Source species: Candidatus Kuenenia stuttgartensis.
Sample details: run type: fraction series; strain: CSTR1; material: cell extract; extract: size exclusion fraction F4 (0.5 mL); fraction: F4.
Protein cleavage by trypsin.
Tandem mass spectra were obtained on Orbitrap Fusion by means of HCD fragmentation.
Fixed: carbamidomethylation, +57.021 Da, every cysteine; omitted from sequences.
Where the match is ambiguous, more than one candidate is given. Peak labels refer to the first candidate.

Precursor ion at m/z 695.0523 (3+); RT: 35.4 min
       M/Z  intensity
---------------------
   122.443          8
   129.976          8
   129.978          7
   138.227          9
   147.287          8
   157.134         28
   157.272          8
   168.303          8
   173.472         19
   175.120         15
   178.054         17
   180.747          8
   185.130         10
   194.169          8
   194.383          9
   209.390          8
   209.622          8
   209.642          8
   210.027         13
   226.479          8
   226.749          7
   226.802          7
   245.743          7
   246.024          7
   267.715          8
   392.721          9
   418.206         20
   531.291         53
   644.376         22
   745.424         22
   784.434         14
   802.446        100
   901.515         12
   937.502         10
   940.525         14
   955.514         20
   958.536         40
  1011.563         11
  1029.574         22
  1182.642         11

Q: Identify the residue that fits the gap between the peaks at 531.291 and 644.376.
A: The observed gap, 113.085, agrees with the residue mass of leucine or isoleucine (L/I), 113.084.

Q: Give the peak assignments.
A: 157.134: a2 | 175.120: y1 | 185.130: b2 | 392.721: y7-H2O^2+ | 418.206: y3 | 531.291: y4 | 644.376: y5 | 745.424: y6 | 784.434: y7-H2O | 802.446: y7 | 901.515: y8 | 937.502: b10-H2O | 940.525: y9-H2O | 955.514: b10 | 958.536: y9 | 1011.563: y10-H2O | 1029.574: y10 | 1182.642: b13

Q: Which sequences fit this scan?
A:
1. AIGTAGLLEEVAGVGTIIQDR (confidence 0.99)

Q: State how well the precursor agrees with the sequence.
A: Using the theoretical m/z of 695.0513, one obtains an error of +1.4 ppm.